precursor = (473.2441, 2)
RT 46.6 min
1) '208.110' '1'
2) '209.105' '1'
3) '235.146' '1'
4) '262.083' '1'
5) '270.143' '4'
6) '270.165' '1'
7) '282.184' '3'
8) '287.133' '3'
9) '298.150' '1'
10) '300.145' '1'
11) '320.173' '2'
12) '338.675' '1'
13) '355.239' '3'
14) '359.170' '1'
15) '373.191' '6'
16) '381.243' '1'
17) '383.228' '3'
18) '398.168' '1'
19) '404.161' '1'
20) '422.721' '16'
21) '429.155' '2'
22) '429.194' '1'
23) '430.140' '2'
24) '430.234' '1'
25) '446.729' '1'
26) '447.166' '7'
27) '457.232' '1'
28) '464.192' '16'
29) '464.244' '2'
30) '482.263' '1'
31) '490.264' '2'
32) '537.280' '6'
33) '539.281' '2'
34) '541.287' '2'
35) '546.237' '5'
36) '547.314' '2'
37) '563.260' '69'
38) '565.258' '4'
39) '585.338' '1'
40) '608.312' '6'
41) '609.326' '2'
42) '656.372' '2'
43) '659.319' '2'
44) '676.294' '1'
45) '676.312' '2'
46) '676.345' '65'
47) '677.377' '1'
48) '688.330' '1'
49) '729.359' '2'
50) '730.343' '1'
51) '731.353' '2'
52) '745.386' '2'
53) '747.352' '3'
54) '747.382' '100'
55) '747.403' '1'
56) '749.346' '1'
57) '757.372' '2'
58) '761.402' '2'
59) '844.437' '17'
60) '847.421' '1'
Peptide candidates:
#1 TPAWISDR: 0.98
Theoretical neutral mass: 944.4716 Da | Mass error: +2.2 ppm | Explained intensity: 53% | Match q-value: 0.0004 | Precursor neutral mass: 944.474 Da | Stretches of unproven order: I5-R8
Interpreted peaks:
mz,ion
270.143,b3
338.675,y5++
359.170,y3-H2O
422.721,y7++
464.244,precursor-H2O++
490.264,y4
659.319,y5-NH3
676.345,y5
747.382,y6
844.437,y7

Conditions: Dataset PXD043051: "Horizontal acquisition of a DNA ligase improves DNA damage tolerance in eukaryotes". Origin (species): Adineta vaga. Conditions of this sample: material: whole animal soluble protein extract. The digesting enzyme was trypsin. MS/MS acquired on timsTOF Pro.